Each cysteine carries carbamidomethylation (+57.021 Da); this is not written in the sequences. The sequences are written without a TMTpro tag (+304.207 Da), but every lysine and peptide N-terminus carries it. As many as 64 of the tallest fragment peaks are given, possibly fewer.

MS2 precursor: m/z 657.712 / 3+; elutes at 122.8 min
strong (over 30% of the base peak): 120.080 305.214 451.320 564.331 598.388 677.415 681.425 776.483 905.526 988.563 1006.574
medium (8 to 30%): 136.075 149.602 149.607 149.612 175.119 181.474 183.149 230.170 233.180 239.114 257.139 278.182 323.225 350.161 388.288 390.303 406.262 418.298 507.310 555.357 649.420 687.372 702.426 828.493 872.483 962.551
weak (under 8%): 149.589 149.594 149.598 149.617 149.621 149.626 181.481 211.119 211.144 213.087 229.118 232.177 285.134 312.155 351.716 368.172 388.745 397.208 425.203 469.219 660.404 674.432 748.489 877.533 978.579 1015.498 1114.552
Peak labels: 677.415: b4, 681.425: y3, 451.320: y1, 905.526: b6, 598.388: y2, 564.331: b3, 776.483: b5, 1006.574: b7, 305.214: cleaved tag, 988.563: b7-H2O, 120.080: imm(F), 350.161: internal HFT(-h2o)-H2O, 649.420: a4, 239.114: internal TH, 406.262: b1, 828.493: y4, 687.372: b10^2, 257.139: internal HF-CO, 507.310: b2, 368.172: internal HFT(-h2o), 211.119: internal TH-CO, 229.118: internal VE, 877.533: a6, 469.219: internal THFT(-h2o), 978.579: a7, 748.489: a5, 285.134: internal HF
Proposed peptide: TTGIVETHFT(-h2o)FK
Confidence in the match: fairly high, 90%
Other possibilities: none in contention
Share of listed intensity explained: 66%
Backbone bonds with an ion: 11 of 11

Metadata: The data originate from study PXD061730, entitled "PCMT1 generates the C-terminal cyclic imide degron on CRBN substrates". Species listed for the study: Homo sapiens and Mus musculus. Enzyme used for proteolysis: trypsin. Data were collected with HCD fragmentation on Orbitrap Eclipse.